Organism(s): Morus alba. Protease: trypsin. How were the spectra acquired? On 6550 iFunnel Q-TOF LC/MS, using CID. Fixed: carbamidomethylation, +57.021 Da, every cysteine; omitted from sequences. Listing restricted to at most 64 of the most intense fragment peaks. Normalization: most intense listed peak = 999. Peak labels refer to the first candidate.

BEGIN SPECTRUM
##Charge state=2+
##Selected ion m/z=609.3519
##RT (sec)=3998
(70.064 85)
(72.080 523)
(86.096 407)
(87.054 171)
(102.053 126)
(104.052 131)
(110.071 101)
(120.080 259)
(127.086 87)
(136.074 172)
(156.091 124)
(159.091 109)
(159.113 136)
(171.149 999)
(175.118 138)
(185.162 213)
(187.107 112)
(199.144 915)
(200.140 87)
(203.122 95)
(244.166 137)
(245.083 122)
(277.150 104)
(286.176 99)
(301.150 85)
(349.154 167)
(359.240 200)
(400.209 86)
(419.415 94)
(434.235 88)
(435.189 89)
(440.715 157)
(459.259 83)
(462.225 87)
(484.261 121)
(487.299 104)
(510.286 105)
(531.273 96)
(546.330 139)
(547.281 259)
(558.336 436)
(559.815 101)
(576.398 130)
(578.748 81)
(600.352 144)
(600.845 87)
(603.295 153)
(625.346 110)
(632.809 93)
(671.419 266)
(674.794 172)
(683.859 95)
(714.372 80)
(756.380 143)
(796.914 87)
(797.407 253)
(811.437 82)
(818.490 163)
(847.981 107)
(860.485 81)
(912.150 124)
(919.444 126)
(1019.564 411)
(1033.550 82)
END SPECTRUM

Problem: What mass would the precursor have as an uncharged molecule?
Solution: Multiplying (m/z − 1.00728) by 2 gives a neutral mass of 1216.689 Da.

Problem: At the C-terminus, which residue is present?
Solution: It is arginine (R).

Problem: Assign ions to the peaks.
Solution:
* 72.080 = imm V
* 86.096 = imm L/I
* 87.054 = imm N
* 120.080 = imm F
* 159.113 = int VS-CO
* 171.149 = a2
* 175.118 = y1
* 187.107 = int VS
* 199.144 = b2
* 286.176 = b3
* 301.150 = int VSN
* 359.240 = y3
* 487.299 = y4
* 510.286 = y9++
* 558.336 = y5
* 559.815 = y10++
* 600.352 = parent-H2O++
* 600.845 = parent-NH3++
* 671.419 = y6
* 818.490 = y7
* 1019.564 = y9

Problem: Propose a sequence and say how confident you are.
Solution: VVSNFIAQALR - 0.99

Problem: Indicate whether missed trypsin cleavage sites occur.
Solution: Missed sites: 0.

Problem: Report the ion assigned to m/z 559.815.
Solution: m/z 559.815 corresponds to y10++, i.e. the last 10 residues (VSNFIAQALR), charge 2+.

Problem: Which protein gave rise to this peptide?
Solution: UDP-glucuronate decarboxylase (L484_001851, W9R277, Morus notabilis), residues 218 to 228.

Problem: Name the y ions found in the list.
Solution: y1, y3, y4, y5, y6, y7, y9 and y10.